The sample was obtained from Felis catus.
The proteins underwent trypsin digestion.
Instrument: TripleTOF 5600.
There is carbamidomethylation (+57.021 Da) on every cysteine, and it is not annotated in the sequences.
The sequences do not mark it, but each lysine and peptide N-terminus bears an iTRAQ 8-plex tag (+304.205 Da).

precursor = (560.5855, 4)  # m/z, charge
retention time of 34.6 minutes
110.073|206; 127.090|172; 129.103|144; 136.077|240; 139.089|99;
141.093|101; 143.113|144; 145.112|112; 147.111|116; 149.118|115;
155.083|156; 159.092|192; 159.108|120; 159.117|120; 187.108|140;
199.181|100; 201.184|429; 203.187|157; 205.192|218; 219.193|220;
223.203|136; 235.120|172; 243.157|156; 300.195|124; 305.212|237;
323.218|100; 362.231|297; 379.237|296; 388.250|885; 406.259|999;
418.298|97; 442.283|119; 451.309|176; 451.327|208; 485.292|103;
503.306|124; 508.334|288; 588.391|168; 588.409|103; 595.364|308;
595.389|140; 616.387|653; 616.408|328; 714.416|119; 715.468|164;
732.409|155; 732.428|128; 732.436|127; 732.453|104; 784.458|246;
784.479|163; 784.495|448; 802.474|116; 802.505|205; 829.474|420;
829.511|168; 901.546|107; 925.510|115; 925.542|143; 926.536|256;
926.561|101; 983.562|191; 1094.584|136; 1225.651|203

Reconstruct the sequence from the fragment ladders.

Neutral mass 2238.313 Da (precursor m/z 560.5855, 4+).

y series, C-terminal residue first, counted from water plus a proton (19.018):
y1 451.327: +432.309 = K(+304.21)
y2 508.334: +57.007 = G
y3 595.364: +87.030 = S
y4 732.428: +137.064 = H
y5 829.474: +97.046 = P
y6 926.536: +97.062 = P
y7 983.562: +57.026 = G
Subtracting the last y ion from MH+: 1255.76 = a gap, not read here

Reading the b ions from the N-terminus, with a proton (1.007) as the start:
b1 406.259: +405.252 = T with the terminal +304.21
b2 503.306: +97.047 = P
b3 616.387: +113.081 = L/I
b4 715.468: +99.081 = V
b5 802.505: +87.037 = S

Given the precursor mass, the b ion at 802.505 and the y ion at 983.562 break bonds that are 454.26 apart: a gap, not read here

These steps get as far as TPLVS<454.26>GPPHSGK, leaving the gaps open. I and L are not distinguished.

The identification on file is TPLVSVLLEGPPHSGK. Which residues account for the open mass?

Gap 454.26 -> VLLE (454.279)
Calculated mass 2238.320 Da; observed 2238.313 Da.

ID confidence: 0.99
Interpreted peaks: y1 at 451.327; y2 at 508.334; y3 at 595.364; y4 at 732.428; y5 at 829.474; y6 at 926.536; y7 at 983.562; b1 at 406.259; b2 at 503.306; b3 at 616.387; b4 at 715.468; b5 at 802.505; y4-H2O at 714.416; y8-H2O at 1094.584; b5-H2O at 784.495; a3 at 588.409; imm. H at 110.073; cleaved tag at 305.212